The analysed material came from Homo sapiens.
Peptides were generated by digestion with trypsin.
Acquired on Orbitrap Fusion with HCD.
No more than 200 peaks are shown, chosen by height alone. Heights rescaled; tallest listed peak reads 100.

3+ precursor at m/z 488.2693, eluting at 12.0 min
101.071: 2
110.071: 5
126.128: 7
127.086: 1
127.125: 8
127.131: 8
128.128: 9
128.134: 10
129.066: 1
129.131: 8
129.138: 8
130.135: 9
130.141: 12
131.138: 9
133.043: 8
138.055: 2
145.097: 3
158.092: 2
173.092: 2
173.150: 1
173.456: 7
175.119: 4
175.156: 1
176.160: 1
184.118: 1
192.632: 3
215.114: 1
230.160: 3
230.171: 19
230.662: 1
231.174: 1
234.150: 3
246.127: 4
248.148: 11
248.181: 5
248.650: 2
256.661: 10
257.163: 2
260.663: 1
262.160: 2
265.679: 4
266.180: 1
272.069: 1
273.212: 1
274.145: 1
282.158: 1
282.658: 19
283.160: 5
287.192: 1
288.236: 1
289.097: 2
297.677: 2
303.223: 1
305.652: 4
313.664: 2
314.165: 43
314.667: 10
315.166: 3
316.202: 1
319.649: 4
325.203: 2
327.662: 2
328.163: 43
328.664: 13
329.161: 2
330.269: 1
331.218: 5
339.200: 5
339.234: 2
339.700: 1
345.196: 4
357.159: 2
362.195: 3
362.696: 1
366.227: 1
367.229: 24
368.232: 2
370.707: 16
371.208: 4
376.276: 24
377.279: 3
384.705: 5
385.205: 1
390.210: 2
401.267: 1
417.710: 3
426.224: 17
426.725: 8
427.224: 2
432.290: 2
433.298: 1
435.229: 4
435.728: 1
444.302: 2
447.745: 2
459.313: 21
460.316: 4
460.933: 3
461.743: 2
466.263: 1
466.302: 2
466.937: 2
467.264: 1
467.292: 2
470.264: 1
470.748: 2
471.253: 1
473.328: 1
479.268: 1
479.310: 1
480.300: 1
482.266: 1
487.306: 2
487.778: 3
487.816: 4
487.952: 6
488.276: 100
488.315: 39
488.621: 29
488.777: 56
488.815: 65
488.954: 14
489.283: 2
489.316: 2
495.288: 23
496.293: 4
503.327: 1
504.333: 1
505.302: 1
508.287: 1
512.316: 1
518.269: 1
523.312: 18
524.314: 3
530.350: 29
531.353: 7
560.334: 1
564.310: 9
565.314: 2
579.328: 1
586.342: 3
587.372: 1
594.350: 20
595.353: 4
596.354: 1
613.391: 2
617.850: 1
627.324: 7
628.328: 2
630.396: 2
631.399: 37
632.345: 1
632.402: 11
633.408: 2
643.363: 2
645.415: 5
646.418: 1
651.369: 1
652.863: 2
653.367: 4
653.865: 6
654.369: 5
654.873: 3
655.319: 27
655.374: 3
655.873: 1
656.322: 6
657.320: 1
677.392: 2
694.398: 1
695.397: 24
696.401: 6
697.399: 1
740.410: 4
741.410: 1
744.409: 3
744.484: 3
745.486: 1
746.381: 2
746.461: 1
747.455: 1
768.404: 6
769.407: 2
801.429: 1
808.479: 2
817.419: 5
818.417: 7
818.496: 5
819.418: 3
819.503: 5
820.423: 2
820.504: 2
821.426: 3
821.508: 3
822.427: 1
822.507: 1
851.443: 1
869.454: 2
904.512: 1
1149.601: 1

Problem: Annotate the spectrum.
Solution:
376.276: y_1
523.312: y_2
262.160: y_2^2
594.350: y_3
297.677: y_3^2
695.397: y_4
808.479: y_5
367.229: b_1
184.118: b_1^2
495.288: b_2
248.148: b_2^2
655.319: b_3
328.163: b_3^2
768.404: b_4
384.705: b_4^2
869.454: b_5
435.229: b_5^2
470.748: b_6^2
459.313: y_2-CH4SO
505.302: y_2-H2O
230.160: y_2-CH4SO^2
530.350: y_3-CH4SO
265.679: y_3-CH4SO^2
631.399: y_4-CH4SO
677.392: y_4-H2O
339.200: y_4-H2O^2
744.484: y_5-CH4SO
904.512: y_6-CH4SO
319.649: b_3-NH3^2
851.443: b_5-H2O
426.224: b_5-H2O^2
461.743: b_6-H2O^2
339.234: a_1
467.292: a_2
627.324: a_3
740.410: a_4
466.937: precursor-CH4SO^3
482.266: precursor-H2O^3
145.097: TA-CO internal
173.092: TA internal
289.097: QC(+57.02) internal
101.071: Imm-Q
110.071: Imm-H
133.043: Imm-C(cam)
230.171: tag ion
126.128: tag reporter
127.125: tag reporter
127.131: tag reporter
128.128: tag reporter
128.134: tag reporter
129.131: tag reporter
129.138: tag reporter
130.135: tag reporter
130.141: tag reporter
131.138: tag reporter
230.662: y_2-CH4SO^2 13C
231.174: tag ion 13C
248.650: b_2^2 13C
266.180: y_3-CH4SO^2 13C
328.664: b_3^2 13C
339.700: y_4-H2O^2 13C
368.232: b_1 13C
377.279: y_1 13C
385.205: b_4^2 13C
426.725: b_5-H2O^2 13C
427.224: b_5-H2O^2 13C2
435.728: b_5^2 13C
460.316: y_2-CH4SO 13C
471.253: b_6^2 13C
496.293: b_2 13C
524.314: y_2 13C
531.353: y_3-CH4SO 13C
595.353: y_3 13C
596.354: y_3 13C2
628.328: a_3 13C
632.402: y_4-CH4SO 13C
633.408: y_4-CH4SO 13C2
656.322: b_3 13C
657.320: b_3 13C2
696.401: y_4 13C
697.399: y_4 13C2
741.410: a_4 13C
745.486: y_5-CH4SO 13C
769.407: b_4 13C

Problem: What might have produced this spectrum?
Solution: (+229.16)-HQC(+57.02)ITAM(+15.99)K(+229.16)
Confidence: high, 99%

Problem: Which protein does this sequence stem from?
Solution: Nuclear pore complex protein Nup98-Nup96 (NUP98, P52948), residues 186 to 193.